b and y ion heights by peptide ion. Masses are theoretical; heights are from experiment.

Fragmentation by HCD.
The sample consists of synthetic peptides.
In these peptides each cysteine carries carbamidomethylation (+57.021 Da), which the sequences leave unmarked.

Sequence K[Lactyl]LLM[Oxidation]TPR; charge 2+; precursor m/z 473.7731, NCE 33
moz 746.423 abundance 387 annotation y6
moz 633.339 abundance 999 annotation y5
moz 574.327 abundance 9 annotation b4
moz 520.255 abundance 306 annotation y4
moz 427.292 abundance 142 annotation b3
moz 373.219 abundance 181 annotation y3
moz 317.173 abundance 26 annotation y5^2
moz 314.207 abundance 235 annotation b2
moz 272.172 abundance 153 annotation y2
moz 175.119 abundance 228 annotation y1

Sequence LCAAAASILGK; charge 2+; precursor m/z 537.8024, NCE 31
moz 961.514 abundance 349 annotation y10
moz 871.471 abundance 28 annotation b9
moz 801.483 abundance 999 annotation y9
moz 758.387 abundance 4 annotation b8
moz 730.446 abundance 920 annotation y8
moz 659.409 abundance 420 annotation y7
moz 645.302 abundance 38 annotation b7
moz 588.372 abundance 282 annotation y6
moz 517.334 abundance 327 annotation y5
moz 481.260 abundance 347 annotation y10^2
moz 430.302 abundance 269 annotation y4
moz 416.196 abundance 38 annotation b4
moz 401.245 abundance 91 annotation y9^2
moz 365.727 abundance 68 annotation y8^2
moz 345.159 abundance 406 annotation b3
moz 317.218 abundance 555 annotation y3
moz 274.122 abundance 839 annotation b2
moz 204.134 abundance 224 annotation y2
moz 147.113 abundance 828 annotation y1

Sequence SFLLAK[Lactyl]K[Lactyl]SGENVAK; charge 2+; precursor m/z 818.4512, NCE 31
moz 1418.753 abundance 24 annotation b12
moz 1401.795 abundance 21 annotation y12
moz 1288.711 abundance 228 annotation y11
moz 1175.627 abundance 539 annotation y10
moz 1104.589 abundance 489 annotation y9
moz 1019.577 abundance 10 annotation b8
moz 932.545 abundance 33 annotation b7
moz 904.473 abundance 554 annotation y8
moz 732.429 abundance 64 annotation b6
moz 704.357 abundance 545 annotation y7
moz 701.401 abundance 74 annotation y12^2
moz 660.346 abundance 16 annotation b11^2
moz 644.859 abundance 46 annotation y11^2
moz 617.325 abundance 193 annotation y6
moz 588.317 abundance 86 annotation y10^2
moz 560.304 abundance 65 annotation y5
moz 552.798 abundance 96 annotation y9^2
moz 532.313 abundance 168 annotation b5
moz 510.292 abundance 3 annotation b8^2
moz 461.276 abundance 137 annotation b4
moz 431.261 abundance 113 annotation y4
moz 348.192 abundance 897 annotation b3
moz 317.218 abundance 76 annotation y3
moz 235.108 abundance 999 annotation b2
moz 218.150 abundance 303 annotation y2
moz 147.113 abundance 219 annotation y1

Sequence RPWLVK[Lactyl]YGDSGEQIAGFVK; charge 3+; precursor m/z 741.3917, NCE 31
moz 1588.775 abundance 23 annotation b13
moz 1570.775 abundance 20 annotation y14
moz 1460.717 abundance 88 annotation b12
moz 1370.659 abundance 254 annotation y13
moz 1331.674 abundance 54 annotation b11
moz 1274.653 abundance 15 annotation b10
moz 1207.595 abundance 213 annotation y12
moz 1187.621 abundance 162 annotation b9
moz 1150.574 abundance 207 annotation y11
moz 1072.594 abundance 140 annotation b8
moz 1035.547 abundance 414 annotation y10
moz 1015.572 abundance 178 annotation b7
moz 915.463 abundance 36 annotation b16^2
moz 891.493 abundance 259 annotation y8
moz 886.952 abundance 58 annotation b15^2
moz 852.509 abundance 733 annotation b6
moz 851.433 abundance 5 annotation b14^2
moz 794.891 abundance 197 annotation b13^2
moz 785.891 abundance 72 annotation y14^2
moz 762.451 abundance 395 annotation y7
moz 730.862 abundance 74 annotation b12^2
moz 666.341 abundance 36 annotation b11^2
moz 652.393 abundance 999 annotation b5
moz 637.830 abundance 56 annotation b10^2
moz 634.392 abundance 324 annotation y6
moz 604.301 abundance 80 annotation y12^2
moz 594.314 abundance 107 annotation b9^2
moz 553.325 abundance 314 annotation b4
moz 536.801 abundance 178 annotation b8^2
moz 521.308 abundance 821 annotation y5
moz 518.277 abundance 36 annotation y10^2
moz 508.290 abundance 233 annotation b7^2
moz 450.271 abundance 669 annotation y4
moz 440.240 abundance 67 annotation b3
moz 426.758 abundance 396 annotation b6^2
moz 393.250 abundance 189 annotation y3
moz 261.158 abundance 305 annotation y5^2
moz 254.161 abundance 270 annotation b2
moz 246.181 abundance 228 annotation y2
moz 197.128 abundance 163 annotation y3^2
moz 147.113 abundance 642 annotation y1

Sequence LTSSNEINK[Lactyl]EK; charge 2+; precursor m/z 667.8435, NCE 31
moz 1221.596 abundance 141 annotation y10
moz 1188.574 abundance 23 annotation b10
moz 1120.548 abundance 999 annotation y9
moz 1033.516 abundance 212 annotation y8
moz 946.484 abundance 203 annotation y7
moz 859.416 abundance 14 annotation b8
moz 832.441 abundance 400 annotation y6
moz 703.398 abundance 304 annotation y5
moz 632.289 abundance 99 annotation b6
moz 590.314 abundance 677 annotation y4
moz 476.271 abundance 210 annotation y3
moz 473.746 abundance 180 annotation y7^2
moz 352.203 abundance 24 annotation y5^2
moz 302.171 abundance 76 annotation b3
moz 276.155 abundance 197 annotation y2
moz 215.139 abundance 576 annotation b2
moz 147.113 abundance 561 annotation y1

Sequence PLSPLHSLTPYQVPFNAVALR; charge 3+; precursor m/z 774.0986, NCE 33
moz 1433.779 abundance 31 annotation b13
moz 1374.753 abundance 28 annotation y12
moz 1334.710 abundance 74 annotation b12
moz 1206.652 abundance 105 annotation b11
moz 1114.637 abundance 61 annotation y10
moz 986.578 abundance 122 annotation y9
moz 946.536 abundance 228 annotation b9
moz 887.510 abundance 999 annotation y8
moz 845.488 abundance 36 annotation b8
moz 790.457 abundance 97 annotation y7
moz 645.372 abundance 48 annotation b6
moz 643.389 abundance 114 annotation y6
moz 529.346 abundance 47 annotation y5
moz 522.298 abundance 28 annotation b10^2
moz 473.771 abundance 27 annotation b9^2
moz 458.309 abundance 36 annotation y4
moz 444.259 abundance 95 annotation y8^2
moz 423.248 abundance 16 annotation b8^2
moz 359.240 abundance 22 annotation y3
moz 298.176 abundance 58 annotation b3
moz 288.203 abundance 15 annotation y2
moz 211.144 abundance 62 annotation b2
moz 175.119 abundance 112 annotation y1

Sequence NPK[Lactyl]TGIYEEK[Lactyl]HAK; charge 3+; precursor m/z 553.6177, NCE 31
moz 1247.627 abundance 38 annotation y10
moz 1146.579 abundance 64 annotation y9
moz 1104.521 abundance 134 annotation b9
moz 1089.557 abundance 26 annotation y8
moz 976.473 abundance 558 annotation y7
moz 846.436 abundance 108 annotation b7
moz 813.410 abundance 722 annotation y6
moz 772.901 abundance 161 annotation y12^2
moz 724.375 abundance 49 annotation y11^2
moz 721.352 abundance 92 annotation b11^2
moz 684.367 abundance 999 annotation y5
moz 683.372 abundance 82 annotation b6
moz 624.317 abundance 582 annotation y10^2
moz 573.793 abundance 215 annotation y9^2
moz 570.288 abundance 124 annotation b5
moz 555.325 abundance 309 annotation y4
moz 552.764 abundance 14 annotation b9^2
moz 545.282 abundance 319 annotation y8^2
moz 513.267 abundance 59 annotation b4
moz 488.740 abundance 810 annotation y7^2
moz 412.219 abundance 242 annotation b3
moz 407.209 abundance 261 annotation y6^2
moz 355.209 abundance 371 annotation y3
moz 342.687 abundance 103 annotation y5^2
moz 285.648 abundance 13 annotation b5^2
moz 218.150 abundance 296 annotation y2
moz 212.103 abundance 96 annotation b2
moz 147.113 abundance 775 annotation y1